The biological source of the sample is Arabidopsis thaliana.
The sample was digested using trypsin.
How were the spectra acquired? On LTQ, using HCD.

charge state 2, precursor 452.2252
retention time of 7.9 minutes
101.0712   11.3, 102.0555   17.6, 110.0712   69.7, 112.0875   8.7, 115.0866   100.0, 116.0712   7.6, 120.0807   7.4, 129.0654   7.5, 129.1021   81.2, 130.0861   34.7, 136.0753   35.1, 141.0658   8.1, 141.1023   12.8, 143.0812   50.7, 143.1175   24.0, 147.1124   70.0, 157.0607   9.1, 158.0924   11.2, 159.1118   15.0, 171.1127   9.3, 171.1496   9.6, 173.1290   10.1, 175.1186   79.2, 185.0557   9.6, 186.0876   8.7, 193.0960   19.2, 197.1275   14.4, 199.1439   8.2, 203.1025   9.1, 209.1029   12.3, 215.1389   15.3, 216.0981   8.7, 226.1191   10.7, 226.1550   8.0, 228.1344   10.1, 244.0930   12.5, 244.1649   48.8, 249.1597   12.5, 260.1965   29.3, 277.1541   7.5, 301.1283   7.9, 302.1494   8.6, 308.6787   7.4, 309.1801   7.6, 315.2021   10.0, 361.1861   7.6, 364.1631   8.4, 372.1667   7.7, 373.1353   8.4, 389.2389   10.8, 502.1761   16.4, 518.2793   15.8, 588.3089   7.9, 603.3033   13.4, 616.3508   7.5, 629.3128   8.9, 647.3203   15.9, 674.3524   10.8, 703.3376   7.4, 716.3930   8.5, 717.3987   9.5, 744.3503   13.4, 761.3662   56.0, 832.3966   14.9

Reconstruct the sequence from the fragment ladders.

Neutral precursor mass: 902.436 Da, from m/z 452.2252 at charge 2+.

y ladder from the C-terminus, baseline water + proton = 19.018:
y1 147.1124: +128.0946 = K
y2 260.1965: +113.0841 = L/I
y3 389.2389: +129.0424 = E
y4 518.2793: +129.0404 = E
y5 647.3203: +129.0410 = E
y6 761.3662: +114.0459 = N
y7 832.3966: +71.0304 = A
Step from the last y ion to MH+: 71.05 = A

The matching peptide is AANEEELK; 902.435 Da is its calculated mass. Telling L from I takes more than these masses.

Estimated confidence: confident
Labelled peaks:
115.0866 a2
129.1021 y1-H2O
147.1124 y1
761.3662 y6
143.0812 b2
130.0861 y1-NH3
260.1965 y2
102.0555 E immonium
502.1761 internal NEEE
647.3203 y5
518.2793 y4
832.3966 y7
389.2389 y3
629.3128 y5-H2O
373.1353 internal NEE